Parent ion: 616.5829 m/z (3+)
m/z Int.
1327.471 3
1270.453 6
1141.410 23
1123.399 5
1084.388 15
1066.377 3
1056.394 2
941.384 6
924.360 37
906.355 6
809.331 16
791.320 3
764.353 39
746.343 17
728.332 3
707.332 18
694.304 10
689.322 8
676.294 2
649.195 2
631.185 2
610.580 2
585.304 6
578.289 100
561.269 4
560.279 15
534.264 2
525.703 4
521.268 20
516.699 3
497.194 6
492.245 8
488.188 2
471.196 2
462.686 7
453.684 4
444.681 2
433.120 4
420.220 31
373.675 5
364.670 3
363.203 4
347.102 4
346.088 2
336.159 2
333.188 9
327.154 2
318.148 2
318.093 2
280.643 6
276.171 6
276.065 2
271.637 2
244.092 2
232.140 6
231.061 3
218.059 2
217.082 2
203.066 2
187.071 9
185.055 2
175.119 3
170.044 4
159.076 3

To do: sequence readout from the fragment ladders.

The precursor m/z of 616.5829 at charge 3+ translates to a neutral mass of 1846.727 Da.

y ladder, read from the C-terminal end, beginning with water plus a proton (19.018):
y1 175.119: +156.101 = R
y2 232.140: +57.021 = G
y3 333.188: +101.048 = T
y4 420.220: +87.032 = S
y5 521.268: +101.048 = T
y6 578.289: +57.021 = G
y7 707.332: +129.043 = E
y8 764.353: +57.021 = G
What is left from the last y ion to MH+: 1083.38 = residues left unassigned

The b-ion series, read from the N-terminus, with a start of 1.007 (one proton):
b2 276.171: +275.164 = tentatively F + K, order unknown
b3 363.203: +87.032 = S
b4 492.245: +129.042 = E
b6 694.304: +202.059 = tentatively A + M, or D + S, order unknown
b7 809.331: +115.027 = D
b8 924.360: +115.029 = D
b9 1084.388: +160.028 = C(+57.02)
b10 1141.410: +57.022 = G
b11 1270.453: +129.043 = E
b12 1327.471: +57.018 = G

Together the steps give [gap 275.164]SE[gap 202.059]DDC[Carbamidomethyl]GEGTSTGR, with each open stretch written as its mass.

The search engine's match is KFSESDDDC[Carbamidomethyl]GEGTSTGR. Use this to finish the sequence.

Gap 275.164 -> KF (275.163)
Gap 202.059 -> SD (202.059)
The peptide's calculated mass is 1846.728 Da.

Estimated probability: 0.99
Marked peaks: 175.12 (y1), 232.14 (y2), 333.19 (y3), 420.22 (y4), 521.27 (y5), 578.29 (y6), 707.33 (y7), 764.35 (y8), 276.17 (b2), 363.20 (b3), 492.25 (b4), 694.30 (b6), 809.33 (b7), 924.36 (b8), 462.69 (b8(2+)), 1084.39 (b9), 1141.41 (b10), 1270.45 (b11), 1327.47 (b12), 560.28 (y6-H2O), 280.64 (y6-H2O(2+)), 689.32 (y7-H2O), 746.34 (y8-H2O), 373.68 (y8-H2O(2+)), 561.27 (b5-H2O), 676.29 (b6-H2O), 791.32 (b7-H2O), 906.36 (b8-H2O), 1066.38 (b9-H2O), 1123.40 (b10-H2O), 1056.39 (a9), 610.58 (p-H2O(3+)), 159.08 (int GT), 185.06 (int SD-H2O), 187.07 (int GE), 203.07 (int SD), 217.08 (int SE), 218.06 (int C[Carbamidomethyl]G), 231.06 (int DD), 244.09 (int GEG), 276.07 (int DC[Carbamidomethyl]), 318.09 (int SDD), 346.09 (int DDD), 347.10 (int C[Carbamidomethyl]GE), 433.12 (int SDDD)